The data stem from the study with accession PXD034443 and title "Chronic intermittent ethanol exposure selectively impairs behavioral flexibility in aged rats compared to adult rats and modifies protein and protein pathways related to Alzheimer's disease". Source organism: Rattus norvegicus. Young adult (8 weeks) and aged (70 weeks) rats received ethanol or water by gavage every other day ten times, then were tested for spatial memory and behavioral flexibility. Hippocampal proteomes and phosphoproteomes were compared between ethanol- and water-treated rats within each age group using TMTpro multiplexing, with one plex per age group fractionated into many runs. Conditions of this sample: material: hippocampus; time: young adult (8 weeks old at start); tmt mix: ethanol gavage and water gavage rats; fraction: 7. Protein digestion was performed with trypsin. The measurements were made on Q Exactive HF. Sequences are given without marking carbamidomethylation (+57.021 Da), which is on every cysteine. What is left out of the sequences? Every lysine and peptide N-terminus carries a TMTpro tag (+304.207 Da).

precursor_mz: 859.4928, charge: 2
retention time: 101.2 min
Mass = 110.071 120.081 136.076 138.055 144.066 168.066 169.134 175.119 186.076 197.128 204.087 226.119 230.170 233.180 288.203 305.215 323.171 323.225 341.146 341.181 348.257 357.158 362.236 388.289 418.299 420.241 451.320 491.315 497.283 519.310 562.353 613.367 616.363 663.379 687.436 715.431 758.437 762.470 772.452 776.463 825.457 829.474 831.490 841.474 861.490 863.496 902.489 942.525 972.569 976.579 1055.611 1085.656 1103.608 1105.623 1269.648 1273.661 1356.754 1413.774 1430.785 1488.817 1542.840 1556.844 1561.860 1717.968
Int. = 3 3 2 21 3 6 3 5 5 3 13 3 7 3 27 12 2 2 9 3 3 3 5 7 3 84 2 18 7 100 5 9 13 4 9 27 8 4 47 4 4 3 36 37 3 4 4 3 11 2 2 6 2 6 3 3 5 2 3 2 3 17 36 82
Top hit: GPGFLSIEPLDLR
Estimated probability: 99%
Modified residues: only the fixed ones
Chemical formula: C73[13C]7H129N17[15N]2O22
Precursor error: -1.4 ppm
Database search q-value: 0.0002
Precursor neutral mass: 1716.971 Da
Order taken from the database: P2-F4, P9-D11
Peak identities: 175.119: y1; 288.203: y2; 613.367: y5; 942.525: y8; 1055.611: y9; 1356.754: y12; 362.236: b1; 663.379: b4; 776.463: b5; 863.496: b6; 976.579: b7; 1105.623: b8; 1430.785: b11; 120.081: F immonium; 305.215: cleaved tag